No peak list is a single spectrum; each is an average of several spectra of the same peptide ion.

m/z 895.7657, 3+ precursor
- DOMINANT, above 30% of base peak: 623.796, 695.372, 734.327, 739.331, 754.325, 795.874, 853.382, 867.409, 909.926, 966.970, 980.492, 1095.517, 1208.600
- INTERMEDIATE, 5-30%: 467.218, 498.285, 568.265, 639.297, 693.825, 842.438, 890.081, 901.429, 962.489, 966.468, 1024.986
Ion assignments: 467.22 is y3 +YER; 568.27 is y4 +T; 639.30 is y5 +A; 754.33 is y6 +D; 867.41 is y7 +I; 980.49 is y8 +L; 1095.52 is y9 +D; 1208.60 is y10 +L; 695.37 is b7; 842.44 is b8 +F; 623.80 is b12^2; 739.33 is b14^2 +C(cam)A; 795.87 is b15^2 +L; 853.38 is b16^2 +D; 909.93 is b17^2 +L; 966.47 is b18^2 +I; 962.49 is y8-18; 890.08 is precursor-17^3; 966.97 is b18^2 isotope
Assignment: RPN(deam)GAVVFSSETC(cam)ALDLIDATYER [90%]
Formula: C115H181N31O41S
Calculated mass: 2684.2752 Da
Intensity explained: 85%
Residues the ladder does not order: R1-V7, S9-T12, C13-A14, Y22-R24

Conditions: Source species: Zea mays. Fragmented by CID.